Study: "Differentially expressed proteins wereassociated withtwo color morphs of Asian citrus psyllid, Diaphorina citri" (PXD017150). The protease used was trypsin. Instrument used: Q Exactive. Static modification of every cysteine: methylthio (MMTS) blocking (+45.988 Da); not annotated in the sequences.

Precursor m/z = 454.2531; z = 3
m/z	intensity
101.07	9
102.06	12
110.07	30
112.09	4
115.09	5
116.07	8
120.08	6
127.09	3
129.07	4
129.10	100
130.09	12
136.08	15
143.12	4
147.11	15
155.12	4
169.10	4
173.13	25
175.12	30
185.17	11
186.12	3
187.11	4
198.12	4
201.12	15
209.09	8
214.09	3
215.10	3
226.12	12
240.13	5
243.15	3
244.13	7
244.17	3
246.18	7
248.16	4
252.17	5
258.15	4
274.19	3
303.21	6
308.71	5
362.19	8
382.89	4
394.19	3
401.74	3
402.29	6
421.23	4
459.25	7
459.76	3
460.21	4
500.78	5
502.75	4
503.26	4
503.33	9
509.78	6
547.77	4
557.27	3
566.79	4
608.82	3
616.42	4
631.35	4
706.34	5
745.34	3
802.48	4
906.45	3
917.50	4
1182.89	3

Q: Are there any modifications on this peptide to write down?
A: No, nothing to report.

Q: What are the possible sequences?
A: VDKTDGELTVKR
Estimated confidence: 99%

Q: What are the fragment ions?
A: 102.06 is immonium E, 112.09 is immonium R-NH3, 175.12 is y1, 187.11 is a2, 215.10 is b2, 252.17 is y4 2+, 303.21 is y2, 308.71 is y5 2+, 382.89 is y10 3+, 401.74 is y7 2+, 402.29 is y3, 421.23 is y11 3+, 459.25 is y8 2+, 460.21 is int(DKTD), 500.78 is y9-H2O 2+, 503.33 is y4, 509.78 is y9 2+, 616.42 is y5, 631.35 is y11 2+, 745.34 is b7, 802.48 is y7, 917.50 is y8